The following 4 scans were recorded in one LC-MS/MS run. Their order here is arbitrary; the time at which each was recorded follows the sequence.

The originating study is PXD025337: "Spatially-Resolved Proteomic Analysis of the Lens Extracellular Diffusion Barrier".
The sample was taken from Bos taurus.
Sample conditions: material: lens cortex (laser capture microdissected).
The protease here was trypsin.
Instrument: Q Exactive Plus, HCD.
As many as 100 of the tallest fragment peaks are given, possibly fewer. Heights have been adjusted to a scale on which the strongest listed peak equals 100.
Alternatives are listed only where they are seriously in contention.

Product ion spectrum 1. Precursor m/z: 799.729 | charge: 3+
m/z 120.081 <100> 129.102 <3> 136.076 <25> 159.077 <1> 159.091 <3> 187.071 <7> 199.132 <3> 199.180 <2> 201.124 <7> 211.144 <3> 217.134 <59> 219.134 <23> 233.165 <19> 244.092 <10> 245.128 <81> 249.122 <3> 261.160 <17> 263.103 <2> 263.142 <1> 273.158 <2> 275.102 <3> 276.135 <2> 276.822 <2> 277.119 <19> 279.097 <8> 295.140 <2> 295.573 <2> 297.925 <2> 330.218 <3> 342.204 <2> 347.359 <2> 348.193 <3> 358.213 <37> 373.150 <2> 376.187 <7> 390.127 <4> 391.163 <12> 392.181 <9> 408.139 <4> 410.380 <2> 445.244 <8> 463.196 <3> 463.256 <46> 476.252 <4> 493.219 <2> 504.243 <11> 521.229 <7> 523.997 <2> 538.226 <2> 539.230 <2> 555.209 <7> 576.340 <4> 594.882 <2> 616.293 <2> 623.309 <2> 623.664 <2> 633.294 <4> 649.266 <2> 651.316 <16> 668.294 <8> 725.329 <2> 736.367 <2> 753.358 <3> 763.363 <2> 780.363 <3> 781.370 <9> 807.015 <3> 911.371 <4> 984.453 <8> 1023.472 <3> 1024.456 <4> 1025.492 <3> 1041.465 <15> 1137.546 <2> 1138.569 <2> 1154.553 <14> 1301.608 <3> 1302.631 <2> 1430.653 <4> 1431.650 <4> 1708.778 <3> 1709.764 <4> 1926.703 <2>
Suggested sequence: LFDQFFGEGLFEYDLLPFLS, 99%
Fragment ions:
120.081  F immonium
245.128  PF internal
217.134  PF-CO internal
463.256  y4
358.213  LPF internal
136.076  Y immonium
219.134  y2
277.119  FE internal
233.165  a2
261.160  b2
651.316  b5
1041.465  b9
1154.553  b10
391.163  FDQ internal
504.243  b4
244.092  DQ internal
392.181  YDL internal
279.097  YD internal
445.244  y4-H2O
984.453  b8
187.071  GE internal
201.124  y2-H2O
555.209  FEYD internal
376.187  b3
521.229  EYDL internal
1024.456  b9-NH3
408.139  EYD internal
576.340  y5
1431.650  b12 isotope
633.294  b5-H2O
390.127  EYD-H2O internal
1430.653  b12
476.252  a4
1708.778  b14
211.144  LP internal
1301.608  b11
780.363  b6-H2O
348.193  a3
1023.472  b9-H2O
249.122  FE-CO internal
538.226  FDQF internal
263.103  FD internal
342.204  DLL internal
276.135  QF internal
159.077  GE-CO internal
Eluted at 82.0 min

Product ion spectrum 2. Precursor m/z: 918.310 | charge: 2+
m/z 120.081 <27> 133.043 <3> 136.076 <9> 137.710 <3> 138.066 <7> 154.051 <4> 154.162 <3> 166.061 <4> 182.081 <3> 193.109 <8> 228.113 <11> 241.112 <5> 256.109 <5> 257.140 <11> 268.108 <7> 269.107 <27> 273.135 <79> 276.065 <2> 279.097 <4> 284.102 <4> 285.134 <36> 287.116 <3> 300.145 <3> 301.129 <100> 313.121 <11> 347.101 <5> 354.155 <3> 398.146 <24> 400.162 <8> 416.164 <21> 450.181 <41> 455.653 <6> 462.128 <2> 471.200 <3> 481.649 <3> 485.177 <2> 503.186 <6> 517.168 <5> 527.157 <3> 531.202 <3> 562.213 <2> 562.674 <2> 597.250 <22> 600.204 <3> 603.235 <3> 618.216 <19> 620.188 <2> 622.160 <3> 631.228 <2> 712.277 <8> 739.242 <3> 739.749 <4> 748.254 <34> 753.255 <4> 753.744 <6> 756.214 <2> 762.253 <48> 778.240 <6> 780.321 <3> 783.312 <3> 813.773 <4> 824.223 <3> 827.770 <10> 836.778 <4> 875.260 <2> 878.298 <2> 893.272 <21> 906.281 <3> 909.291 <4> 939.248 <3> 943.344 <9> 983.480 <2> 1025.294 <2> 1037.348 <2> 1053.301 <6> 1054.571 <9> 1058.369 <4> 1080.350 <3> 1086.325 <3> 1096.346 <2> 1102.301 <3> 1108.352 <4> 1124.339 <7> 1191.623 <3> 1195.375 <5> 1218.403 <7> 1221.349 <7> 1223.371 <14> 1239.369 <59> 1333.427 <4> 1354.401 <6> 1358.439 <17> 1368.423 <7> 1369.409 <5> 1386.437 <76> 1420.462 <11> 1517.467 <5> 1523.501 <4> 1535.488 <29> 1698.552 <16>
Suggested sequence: HYDSDC(+57.02)DC(+57.02)ADFHMY, 99%
Fragment ions:
301.129  b2
273.135  a2
1386.437  b11
1239.369  b10
762.253  b12^2+
450.181  y3
285.134  FH internal
1535.488  y12
120.081  F immonium
269.107  HM internal
398.146  b3-H2O
597.250  y4
893.272  b7
618.216  b5
1358.439  a11
1698.552  y13
257.140  FH-CO internal
1420.462  y11
313.121  y2
827.770  b13^2+
943.344  y7
136.076  Y immonium
712.277  y5
400.162  DFH internal
1368.423  b11-H2O
1221.349  b10-H2O
1218.403  y9
1124.339  b9
778.240  b6
1053.301  b8
503.186  b4
1517.467  y12-H2O
241.112  HM-CO internal
347.101  DC(+57.02)A internal
1058.369  y8
1333.427  y10
279.097  YD internal
1523.501  b12
783.312  y6
600.204  b5-H2O
527.157  b8^2+
133.043  C(cam) immonium
182.081  y1
531.202  DFHM internal
471.200  ADFH internal
462.128  DC(+57.02)AD internal
1096.346  a9
276.065  DC(+57.02) internal
620.188  b10^2+
485.177  b4-H2O
875.260  b7-H2O
562.674  b9^2+
Eluted at 35.3 min

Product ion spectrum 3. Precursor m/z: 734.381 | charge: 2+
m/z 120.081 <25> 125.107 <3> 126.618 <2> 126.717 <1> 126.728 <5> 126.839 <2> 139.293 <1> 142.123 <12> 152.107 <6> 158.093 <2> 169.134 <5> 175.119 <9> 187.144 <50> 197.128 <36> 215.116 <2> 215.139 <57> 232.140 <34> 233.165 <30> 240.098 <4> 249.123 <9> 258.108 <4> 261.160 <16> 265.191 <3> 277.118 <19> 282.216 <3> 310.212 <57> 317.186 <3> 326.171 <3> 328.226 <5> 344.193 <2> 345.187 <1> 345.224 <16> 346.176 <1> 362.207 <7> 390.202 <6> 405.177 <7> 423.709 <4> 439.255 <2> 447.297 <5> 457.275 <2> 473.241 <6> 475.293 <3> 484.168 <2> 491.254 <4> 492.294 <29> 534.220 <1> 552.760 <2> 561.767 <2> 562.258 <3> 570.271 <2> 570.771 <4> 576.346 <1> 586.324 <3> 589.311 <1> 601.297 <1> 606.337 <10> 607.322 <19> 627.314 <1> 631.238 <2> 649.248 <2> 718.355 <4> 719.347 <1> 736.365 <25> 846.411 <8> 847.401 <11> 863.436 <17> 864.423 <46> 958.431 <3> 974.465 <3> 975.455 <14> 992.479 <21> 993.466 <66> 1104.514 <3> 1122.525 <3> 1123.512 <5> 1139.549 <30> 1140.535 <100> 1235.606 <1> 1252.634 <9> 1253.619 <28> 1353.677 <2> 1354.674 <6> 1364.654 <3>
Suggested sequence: LTIFEQEN(+0.98)FLGR, 95%
Fragment ions:
1140.535  y9
993.466  y8
215.139  b2
310.212  b3-H2O
187.144  a2
864.423  y7
197.128  b2-H2O
232.140  y2
233.165  IF-CO internal
492.294  y4
1253.619  y10
736.365  y6
120.081  F immonium
607.322  y5
277.118  FE internal
261.160  IF internal
345.224  y3
975.455  y8-H2O
847.401  y7-NH3
175.119  y1
249.123  FE-CO internal
846.411  y7-H2O
362.207  TIF internal
405.177  FEQ internal
390.202  IFE internal
1354.674  y11
328.226  b3
447.297  a4
423.709  y7-H2O^2+
240.098  EQ-H2O internal
258.108  EQ internal
491.254  TIFE internal
718.355  y6-H2O
570.771  y9^2+
1122.525  y9-H2O
475.293  b4
562.258  y9-NH3^2+
586.324  b5-H2O
158.093  y1-NH3
215.116  y2-NH3
561.767  y9-H2O^2+
627.314  y10^2+
1235.606  y10-H2O
534.220  FEQE internal
Eluted at 51.2 min

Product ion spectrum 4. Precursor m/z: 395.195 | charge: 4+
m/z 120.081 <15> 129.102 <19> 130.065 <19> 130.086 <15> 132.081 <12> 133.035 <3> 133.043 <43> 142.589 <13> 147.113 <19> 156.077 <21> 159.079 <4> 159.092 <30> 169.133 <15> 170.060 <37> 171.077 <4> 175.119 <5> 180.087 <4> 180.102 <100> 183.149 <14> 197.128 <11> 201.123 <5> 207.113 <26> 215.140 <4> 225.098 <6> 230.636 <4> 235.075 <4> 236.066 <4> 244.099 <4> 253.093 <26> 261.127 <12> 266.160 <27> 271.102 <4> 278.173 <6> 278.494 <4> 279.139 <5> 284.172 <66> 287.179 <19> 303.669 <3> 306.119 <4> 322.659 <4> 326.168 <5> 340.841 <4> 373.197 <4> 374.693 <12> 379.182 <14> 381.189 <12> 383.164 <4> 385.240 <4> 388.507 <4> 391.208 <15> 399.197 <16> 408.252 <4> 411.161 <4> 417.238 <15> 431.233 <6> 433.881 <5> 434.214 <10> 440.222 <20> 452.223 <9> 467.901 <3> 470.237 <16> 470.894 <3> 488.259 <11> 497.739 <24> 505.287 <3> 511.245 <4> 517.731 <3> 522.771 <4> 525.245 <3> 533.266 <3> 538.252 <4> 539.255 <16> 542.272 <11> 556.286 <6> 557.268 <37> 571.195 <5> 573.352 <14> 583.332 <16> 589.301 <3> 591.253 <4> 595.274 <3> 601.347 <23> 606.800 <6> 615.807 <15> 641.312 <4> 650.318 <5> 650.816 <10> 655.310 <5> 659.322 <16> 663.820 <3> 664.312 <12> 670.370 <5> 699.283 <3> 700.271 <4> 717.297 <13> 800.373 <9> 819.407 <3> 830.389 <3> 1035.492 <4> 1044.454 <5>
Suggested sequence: LM(+15.99)SFRPIC(+57.02)SAN(+0.98)HK, 99%
Fragment ions:
284.172  y2
133.043  C(cam) immonium
557.268  y5
266.160  y2-H2O
147.113  y1
129.102  y1-H2O
470.237  y4
539.255  y5-H2O
659.322  y11^2+
399.197  y3
615.807  y10^2+
130.086  y1-NH3
391.208  SFR internal
120.081  F immonium
717.297  y6
142.589  y2^2+
381.189  y3-H2O
261.127  b2
374.693  b6^2+
488.259  SFRP internal
542.272  y9^2+
197.128  b2-CH4SO
650.816  y11-NH3^2+
452.223  y4-H2O
606.800  y10-H2O^2+
431.233  b7^2+
650.318  y11-H2O^2+
279.139  y5^2+
326.168  b5^2+
411.161  SAN(+0.98)H internal
700.271  y6-NH3
373.197  SFR-H2O internal
830.389  y7
699.283  y6-H2O
533.266  y9-H2O^2+
Eluted at 28.0 min